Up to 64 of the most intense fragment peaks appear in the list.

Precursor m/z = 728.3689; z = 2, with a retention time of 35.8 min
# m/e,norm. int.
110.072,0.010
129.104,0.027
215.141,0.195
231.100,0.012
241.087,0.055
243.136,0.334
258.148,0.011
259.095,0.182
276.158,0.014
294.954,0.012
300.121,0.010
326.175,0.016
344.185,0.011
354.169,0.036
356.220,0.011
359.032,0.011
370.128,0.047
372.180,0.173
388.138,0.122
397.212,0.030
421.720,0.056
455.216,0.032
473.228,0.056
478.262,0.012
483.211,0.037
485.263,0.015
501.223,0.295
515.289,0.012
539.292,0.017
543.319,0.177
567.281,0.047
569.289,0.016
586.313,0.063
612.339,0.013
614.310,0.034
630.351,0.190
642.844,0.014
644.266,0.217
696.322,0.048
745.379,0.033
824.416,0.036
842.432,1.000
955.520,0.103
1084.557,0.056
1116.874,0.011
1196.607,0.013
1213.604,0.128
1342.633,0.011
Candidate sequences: {"IEEEIPDSPGIEK": 0.99}
Error: +6.3 ppm
Share of listed intensity explained: 88%
Cleavages seen: 8 of 12
Source protein: Rho GTPase-activating protein 12 (ARHGAP12, Q8IWW6)
Residues: 585-597
Organism: Homo sapiens
Residues the ladder does not order: I1-E2, P9-I11, E12-K13
Explained peaks: 129.104 [y1-18], 215.141 [a2], 231.100 [int EE-28], 243.136 [b2], 258.148 [y2-18], 259.095 [int EE], 276.158 [y2], 300.121 [int PDS], 326.175 [int IPD], 344.185 [a3], 354.169 [b3-18], 370.128 [int EEE-18], 372.180 [b3], 388.138 [int EEE], 397.212 [int PGIE], 421.720 [y8(2+)], 455.216 [int EIPD], 473.228 [a4], 478.262 [y9(2+)], 483.211 [b4-18], 501.223 [b4], 543.319 [y5], 567.281 [int PDSPGI], 586.313 [a5], 612.339 [y6-18], 614.310 [b5], 630.351 [y6], 745.379 [y7], 824.416 [y8-18], 842.432 [y8], 955.520 [y9], 1084.557 [y10], 1213.604 [y11]

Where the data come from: Sample from Homo sapiens. Ion dissociation was performed by HCD.